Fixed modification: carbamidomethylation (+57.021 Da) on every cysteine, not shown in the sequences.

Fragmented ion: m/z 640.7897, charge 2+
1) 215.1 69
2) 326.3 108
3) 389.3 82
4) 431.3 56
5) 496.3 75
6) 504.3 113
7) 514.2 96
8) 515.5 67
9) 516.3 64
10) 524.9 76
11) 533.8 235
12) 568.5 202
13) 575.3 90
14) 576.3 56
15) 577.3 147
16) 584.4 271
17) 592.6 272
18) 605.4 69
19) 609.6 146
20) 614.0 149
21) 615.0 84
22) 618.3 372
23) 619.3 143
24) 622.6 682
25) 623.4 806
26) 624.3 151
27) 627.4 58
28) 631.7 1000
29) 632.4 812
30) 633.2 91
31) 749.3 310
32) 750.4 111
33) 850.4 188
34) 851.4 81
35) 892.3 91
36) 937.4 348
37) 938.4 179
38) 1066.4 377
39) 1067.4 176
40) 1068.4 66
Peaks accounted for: 389.3 y3, 504.3 y4, 618.3 y5, 749.3 y6, 850.4 y7, 937.4 y8, 1066.4 y9, 533.8 y9^2, 584.4 y10^2, 215.1 b2, 431.3 b4, 892.3 b8, 524.9 y9-18^2, 575.3 y10-18^2, 326.3 b3-18, 514.2 b5-18, 631.7 prec-18^2, 619.3 y5+i, 750.4 y6+i, 851.4 y7+i, 938.4 y8+i, 1067.4 y9+i
Candidate: ITESTMNDNQK (prob. 99%)
Formula: C50H85N15O22S
Calculated mass: 1279.5714 Da
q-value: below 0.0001
Order not fixed by the main ion series: N9-K11

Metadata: Sample species: Magallana gigas. Sample conditions: material: gill mitochondria; extract: phosphoprotein-enriched mitochondrial proteins. Peptides were produced with trypsin as the protease. Expect fragment mass errors of up to 0.5 m/z.